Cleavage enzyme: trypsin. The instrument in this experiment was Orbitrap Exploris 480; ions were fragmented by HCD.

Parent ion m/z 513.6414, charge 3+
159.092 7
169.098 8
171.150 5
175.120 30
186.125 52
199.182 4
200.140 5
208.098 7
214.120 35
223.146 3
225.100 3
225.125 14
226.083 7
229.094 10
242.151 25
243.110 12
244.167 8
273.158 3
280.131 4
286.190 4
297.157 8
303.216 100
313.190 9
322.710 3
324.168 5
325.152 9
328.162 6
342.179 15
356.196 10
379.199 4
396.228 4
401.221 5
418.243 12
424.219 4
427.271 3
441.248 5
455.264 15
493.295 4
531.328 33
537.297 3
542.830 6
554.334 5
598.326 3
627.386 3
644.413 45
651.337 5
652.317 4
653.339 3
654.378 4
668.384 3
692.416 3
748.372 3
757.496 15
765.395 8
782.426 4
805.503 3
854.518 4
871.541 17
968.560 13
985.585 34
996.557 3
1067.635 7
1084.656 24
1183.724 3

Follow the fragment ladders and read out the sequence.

The precursor appears at m/z 513.6414 with charge 3+; its neutral mass is 1537.902 Da.

The y ions, taken from the C-terminus, build up from water plus a proton (19.018):
y1 175.120: +156.102 = R
y2 303.216: +128.096 = K
y3 418.243: +115.027 = D
y4 531.328: +113.085 = L/I
y5 644.413: +113.085 = L/I
y6 757.496: +113.083 = L/I
y7 871.541: +114.045 = N
y8 985.585: +114.044 = N
y9 1084.656: +99.071 = V
y10 1183.724: +99.068 = V
Spacing between the final y ion and MH+: 355.19 = a gap that this step does not resolve

Stepping through the b ions from the N-terminus, beginning from a proton (1.007):
b2 242.151: +241.144 = a gap that may be L/I + Q (this step gives no order)
b3 356.196: +114.045 = N
b4 455.264: +99.068 = V
b5 554.334: +99.070 = V
b7 782.426: +228.092 = a gap that may be D + L/I, or E + V, or M + P, or N + N (this step gives no order)

These steps get as far as (241.144 Da)NVVNNLLLDKR, leaving the gaps open. Read L as L or I.

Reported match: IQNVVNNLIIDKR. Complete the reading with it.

241.144 = IQ (calculated 241.143)
Calculated mass 1537.894 Da; observed 1537.902 Da.

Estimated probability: 99%
Peaks accounted for:
  175.120 y1
  186.125 int NV-CO
  214.120 int NV
  225.125 b2-NH3
  229.094 int NN
  242.151 b2
  243.110 int QN
  286.190 y2-NH3
  303.216 y2
  313.190 int NVV
  322.710 y5++
  328.162 int VNN
  342.179 int QNV
  356.196 b3
  401.221 y3-NH3
  418.243 y3
  427.271 y7-H2O++
  441.248 int QNVV
  455.264 b4
  493.295 y8++
  531.328 y4
  542.830 y9++
  554.334 b5
  627.386 y5-NH3
  644.413 y5
  757.496 y6
  765.395 b7-NH3
  782.426 b7
  854.518 y7-NH3
  871.541 y7
  968.560 y8-NH3
  985.585 y8
  1067.635 y9-NH3
  1084.656 y9
  1183.724 y10